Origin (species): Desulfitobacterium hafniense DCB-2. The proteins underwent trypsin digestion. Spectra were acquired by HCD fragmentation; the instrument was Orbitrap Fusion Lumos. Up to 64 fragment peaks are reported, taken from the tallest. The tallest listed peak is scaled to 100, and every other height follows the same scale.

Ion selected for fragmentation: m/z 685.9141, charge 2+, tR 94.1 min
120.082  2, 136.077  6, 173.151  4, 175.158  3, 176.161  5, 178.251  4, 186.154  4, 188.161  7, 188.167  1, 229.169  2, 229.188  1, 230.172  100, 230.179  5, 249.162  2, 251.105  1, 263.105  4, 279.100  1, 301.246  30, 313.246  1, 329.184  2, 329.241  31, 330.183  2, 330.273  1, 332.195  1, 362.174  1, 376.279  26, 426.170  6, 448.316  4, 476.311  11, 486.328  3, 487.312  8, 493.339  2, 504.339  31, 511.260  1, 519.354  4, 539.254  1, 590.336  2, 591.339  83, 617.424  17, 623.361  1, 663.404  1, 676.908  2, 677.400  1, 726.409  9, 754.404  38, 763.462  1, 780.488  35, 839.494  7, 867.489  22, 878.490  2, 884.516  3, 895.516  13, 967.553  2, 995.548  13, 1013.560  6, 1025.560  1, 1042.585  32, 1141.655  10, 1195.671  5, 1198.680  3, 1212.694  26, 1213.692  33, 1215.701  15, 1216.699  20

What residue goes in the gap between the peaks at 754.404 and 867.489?
It works out to 113.085, which fits leucine or isoleucine (L/I) (residue mass 113.084).

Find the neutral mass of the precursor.
1369.814 Da, obtained as 2 × (m/z − 1.00728).

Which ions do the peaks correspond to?
y1 376.279 | y2 504.339 | y3 617.424 | y4 780.488 | y5 895.516 | y6 1042.585 | b1 329.241 | b2 476.311 | b3 591.339 | b4 754.404 | b5 867.489 | b6 995.548 | y2-H2O 486.328 | y2-NH3 487.312 | y4-NH3 763.462 | y5-NH3 878.490 | y6-NH3 1025.560 | a1 301.246 | a2 448.316 | a4 726.409 | a5 839.494 | a6 967.553 | prec-H2O^2 676.908 | prec-NH3^2 677.400 | internal-DY-CO 251.105 | internal-FD 263.105 | internal-DY 279.100 | internal-FDY 426.170 | internal-FDYI 539.254 | immonium F 120.082 | immonium Y 136.077 | intact tag 230.172

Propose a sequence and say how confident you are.
[TMT6plex]-VFDYIQK[TMT6plex]
Est. probability: 0.99
Other contenders: none close

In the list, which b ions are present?
b1, b2, b3, b4, b5 and b6.

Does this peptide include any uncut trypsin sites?
None were missed.

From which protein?
Rhamnan synthesis F (Dhaf_4462, B8FVR3), residues 240 to 246.

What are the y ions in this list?
y1, y2, y3, y4, y5 and y6.